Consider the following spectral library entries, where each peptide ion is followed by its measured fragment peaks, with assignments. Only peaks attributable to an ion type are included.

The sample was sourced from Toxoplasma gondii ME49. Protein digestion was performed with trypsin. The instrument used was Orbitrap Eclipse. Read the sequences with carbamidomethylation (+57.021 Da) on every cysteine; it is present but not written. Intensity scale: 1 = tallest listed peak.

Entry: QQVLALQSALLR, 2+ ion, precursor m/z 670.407
101.071;0.06 (a1)
175.119;0.16 (y1)
213.160;0.06 (int. VL)
228.133;0.04 (int. QV)
239.114;0.25 (b2-H2O)
240.098;0.25 (b2-NH3)
257.123;0.10 (b2)
338.181;0.12 (b3-H2O)
339.166;0.36 (b3-NH3)
356.195;0.06 (b3)
451.266;0.05 (b4-H2O)
452.252;0.22 (b4-NH3)
472.327;0.06 (y4)
523.288;0.11 (b5-NH3)
559.359;0.16 (y5)
661.403;1.00 (precursor-H2O^2+)
687.413;0.30 (y6)
800.501;0.58 (y7)
871.538;0.95 (y8)
984.621;0.71 (y9)
1083.689;0.69 (y10)
P(correct): 99%

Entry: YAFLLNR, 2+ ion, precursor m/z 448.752
86.096;0.35 (immonium L/I)
112.087;0.03 (immonium R-NH3)
120.081;0.49 (immonium F)
136.075;1.00 (immonium Y)
158.092;0.04 (y1-NH3)
175.119;0.19 (y1)
191.117;0.03 (int. AF-CO)
199.179;0.02 (int. LL-CO)
207.113;0.52 (a2)
219.112;0.04 (int. AF)
227.175;0.02 (int. LL)
228.133;0.02 (int. LN)
233.165;0.15 (int. FL-CO)
235.108;0.24 (b2)
261.159;0.08 (int. FL)
272.135;0.10 (y2-NH3)
289.162;0.05 (y2)
332.197;0.02 (int. AFL)
382.178;0.03 (b3)
385.219;0.06 (y3-NH3)
402.246;0.31 (y3)
498.303;0.02 (y4-NH3)
515.330;0.35 (y4)
645.372;0.04 (y5-NH3)
662.398;0.86 (y5)
716.406;0.02 (y6-NH3)
733.436;0.44 (y6)
P(correct): 99%

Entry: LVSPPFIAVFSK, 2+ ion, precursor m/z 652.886
120.080;0.09 (immonium F)
129.102;0.04 (y1-H2O)
147.112;0.06 (y1)
157.097;0.23 (int. SP-CO)
185.092;0.18 (int. SP)
185.165;0.53 (a2)
187.106;0.04 (int. VS)
213.160;0.29 (b2)
234.145;0.05 (y2)
245.128;0.08 (int. PF)
284.195;0.05 (int. IAV)
300.193;0.08 (b3)
358.214;0.04 (int. PFI)
381.212;0.09 (y3)
429.254;0.04 (int. PFIA)
454.767;0.24 (y8^2+)
480.284;0.07 (y4)
503.293;0.99 (y9^2+)
526.303;0.07 (int. PPFIA)
528.321;0.07 (int. PFIAV)
537.805;0.04 (y10-H2O^2+)
546.814;0.05 (y10^2+)
551.321;0.12 (y5)
625.372;0.09 (int. PPFIAV)
664.404;0.13 (y6)
811.474;0.15 (y7)
908.526;1.00 (y8)
1005.577;0.47 (y9)
1092.611;0.67 (y10)
P(correct): 99%

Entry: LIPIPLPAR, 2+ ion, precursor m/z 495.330
86.096;0.28 (immonium L/I)
175.119;0.05 (y1)
183.149;0.46 (int. IP-CO)
199.181;0.18 (a2)
211.144;0.22 (int. IP)
227.176;0.05 (b2)
277.177;0.18 (y5^2+)
324.229;0.02 (b3)
326.182;0.04 (y3-NH3)
343.209;0.09 (y3)
382.246;0.02 (y7^2+)
456.295;0.01 (y4)
536.319;0.02 (y5-NH3)
553.346;1.00 (y5)
666.429;0.03 (y6)
763.481;0.49 (y7)
P(correct): 99%

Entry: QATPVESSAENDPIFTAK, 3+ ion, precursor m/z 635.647
120.081;0.23 (immonium F)
129.101;0.13 (y1-H2O)
147.113;0.18 (y1)
283.141;0.21 (b3-H2O)
301.149;0.21 (b3)
319.198;0.37 (y3)
326.173;0.17 (int. PVE)
358.214;0.18 (int. PIF)
466.264;0.39 (y4)
479.257;0.22 (b5-H2O)
497.269;0.19 (b5)
626.325;0.25 (b6)
676.407;1.00 (y6)
695.337;0.20 (b7-H2O)
782.357;0.18 (b8-H2O)
791.421;0.32 (y7)
905.472;0.43 (y8)
1017.503;0.30 (y9-NH3)
1034.530;0.25 (y9)
P(correct): 99%

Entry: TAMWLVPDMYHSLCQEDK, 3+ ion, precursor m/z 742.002
145.097;0.25 (a2)
147.113;0.10 (y1)
159.091;0.22 (immonium W)
173.092;0.24 (b2)
213.087;0.12 (int. PD)
262.140;0.11 (y2)
272.175;0.16 (int. WL-CO)
300.171;0.17 (int. WL)
318.128;0.19 (int. MW)
344.129;0.18 (int. PDM)
431.215;0.12 (int. MWL)
655.776;0.11 (y10^2+)
679.280;0.13 (y5)
753.315;0.14 (y12-NH3^2+)
761.820;0.82 (y12^2+)
762.322;1.00 (y12^2+ 13C)
811.357;0.19 (y13^2+)
811.855;0.21 (y13^2+ 13C)
879.383;0.18 (y7)
1016.439;0.16 (y8)
1522.635;0.44 (y12)
P(correct): 99%